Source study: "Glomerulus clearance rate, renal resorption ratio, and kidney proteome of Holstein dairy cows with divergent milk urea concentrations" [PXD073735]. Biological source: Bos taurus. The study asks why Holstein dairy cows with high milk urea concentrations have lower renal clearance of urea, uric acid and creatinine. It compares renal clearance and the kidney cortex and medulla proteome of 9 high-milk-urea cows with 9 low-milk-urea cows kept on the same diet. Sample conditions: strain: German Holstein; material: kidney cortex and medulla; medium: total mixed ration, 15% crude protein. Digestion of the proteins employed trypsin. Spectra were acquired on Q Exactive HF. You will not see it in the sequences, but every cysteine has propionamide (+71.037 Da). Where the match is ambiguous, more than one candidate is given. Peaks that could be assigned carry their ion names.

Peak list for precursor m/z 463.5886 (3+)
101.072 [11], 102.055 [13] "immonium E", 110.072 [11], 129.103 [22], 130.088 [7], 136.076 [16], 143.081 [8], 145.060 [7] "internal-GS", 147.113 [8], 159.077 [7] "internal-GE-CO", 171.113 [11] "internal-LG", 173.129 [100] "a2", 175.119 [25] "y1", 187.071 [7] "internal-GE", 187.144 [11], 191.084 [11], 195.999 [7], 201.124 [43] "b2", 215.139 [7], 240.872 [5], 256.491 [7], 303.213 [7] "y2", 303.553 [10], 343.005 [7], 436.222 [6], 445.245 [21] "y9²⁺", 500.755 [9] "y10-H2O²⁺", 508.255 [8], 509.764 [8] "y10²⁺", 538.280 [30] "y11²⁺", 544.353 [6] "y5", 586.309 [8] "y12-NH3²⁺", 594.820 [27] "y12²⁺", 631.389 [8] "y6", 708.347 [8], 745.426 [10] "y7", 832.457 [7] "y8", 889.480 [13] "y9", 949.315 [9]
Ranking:
  TVLGEGSNSGAIKR: almost certain, 99%
Modified residues: none | Elemental formula: C57H101N19O21 | Theoretical neutral mass: 1387.7419 Da | Precursor mass error: +1.5 ppm | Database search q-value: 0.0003 | From protein: Low-density lipoprotein receptor-related protein 2 (LRP2, F1N6H1) | Species: Bos taurus | Cleavage: one end was not made by the enzyme | Residues whose order the peaks leave open: T1-V2, G10-I12